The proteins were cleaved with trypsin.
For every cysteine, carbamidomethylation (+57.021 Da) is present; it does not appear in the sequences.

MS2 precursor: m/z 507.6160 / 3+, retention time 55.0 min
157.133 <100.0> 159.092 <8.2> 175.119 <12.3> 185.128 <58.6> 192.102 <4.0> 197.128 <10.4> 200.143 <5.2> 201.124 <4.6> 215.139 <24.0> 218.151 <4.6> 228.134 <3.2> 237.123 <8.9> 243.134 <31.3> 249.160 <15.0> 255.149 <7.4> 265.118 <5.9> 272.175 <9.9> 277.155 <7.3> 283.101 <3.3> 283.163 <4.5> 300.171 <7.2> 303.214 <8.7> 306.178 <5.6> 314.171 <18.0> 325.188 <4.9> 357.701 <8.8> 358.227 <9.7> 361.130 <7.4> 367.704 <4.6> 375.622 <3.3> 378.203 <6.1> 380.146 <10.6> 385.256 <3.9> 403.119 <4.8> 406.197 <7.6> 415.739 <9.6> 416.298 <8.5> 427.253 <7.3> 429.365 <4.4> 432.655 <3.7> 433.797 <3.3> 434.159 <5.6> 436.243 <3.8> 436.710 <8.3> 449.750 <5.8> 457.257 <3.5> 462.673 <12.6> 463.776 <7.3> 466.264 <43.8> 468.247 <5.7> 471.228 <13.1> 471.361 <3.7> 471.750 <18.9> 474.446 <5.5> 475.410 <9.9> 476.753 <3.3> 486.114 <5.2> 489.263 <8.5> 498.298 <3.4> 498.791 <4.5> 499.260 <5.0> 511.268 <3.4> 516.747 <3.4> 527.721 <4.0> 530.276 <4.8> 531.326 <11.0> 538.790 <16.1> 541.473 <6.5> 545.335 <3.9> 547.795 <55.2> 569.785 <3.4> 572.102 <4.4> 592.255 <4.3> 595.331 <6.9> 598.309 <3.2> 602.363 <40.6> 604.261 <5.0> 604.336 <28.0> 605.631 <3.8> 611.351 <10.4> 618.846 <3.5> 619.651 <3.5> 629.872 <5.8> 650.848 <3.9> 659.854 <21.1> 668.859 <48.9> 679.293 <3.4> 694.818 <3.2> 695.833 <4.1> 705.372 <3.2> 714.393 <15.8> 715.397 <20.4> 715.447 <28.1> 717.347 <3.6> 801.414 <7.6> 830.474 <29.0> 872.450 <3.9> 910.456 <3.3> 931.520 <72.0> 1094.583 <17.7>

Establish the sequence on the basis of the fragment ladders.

In neutral form, the 3+ precursor at m/z 507.6160 has a mass of 1519.826 Da.

With water plus a proton (19.018) as the starting point, the y ladder from the C-terminus reads:
y1 175.119: +156.101 = R
y2 303.214: +128.095 = K
y3 416.298: +113.084 = L/I
y4 531.326: +115.028 = D
y5 602.363: +71.037 = A
y6 715.447: +113.084 = L/I
y7 830.474: +115.027 = D
y8 931.520: +101.046 = T
y9 1094.583: +163.063 = Y
From the last y ion to the whole peptide (MH+): 426.25 = an unassigned stretch

From a start of one proton (1.007), the b ions read from the N-terminal end:
b2 185.128: +184.121 = a gap that may be A + L/I (this step gives no order)
b3 314.171: +129.043 = E
b4 427.253: +113.082 = L/I

So far the sequence reads [184.121]ELYTDLADLKR, with masses in place of the unread parts. L stands for leucine or isoleucine, which have the same mass.

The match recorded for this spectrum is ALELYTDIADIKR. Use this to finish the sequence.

AL accounts for the 184.121 gap (calc. 184.121).
Its calculated mass is 1519.825 Da, and the precursor gives 1519.826.

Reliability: near certain
Peak labels: {"a2": 157.133, "y1": 175.119, "b2": 185.128, "int. LE-CO": 215.139, "int. YT-CO": 237.123, "int. LE": 243.134, "int. LY-CO": 249.160, "int. YT": 265.118, "int. LY": 277.155, "y2": 303.214, "b3": 314.171, "y6^2": 358.227, "int. LYT": 378.203, "int. YTD": 380.146, "int. ELY": 406.197, "y7^2": 415.739, "y3": 416.298, "b4": 427.253, "y8-H2O^2": 457.257, "y8^2": 466.264, "y4": 531.326, "y9-H2O^2": 538.790, "y9^2": 547.795, "y10-H2O^2": 595.331, "y5": 602.363, "y10^2": 604.336, "y11-H2O^2": 659.854, "y11^2": 668.859, "y6": 715.447, "y7": 830.474, "y8": 931.520, "y9": 1094.583}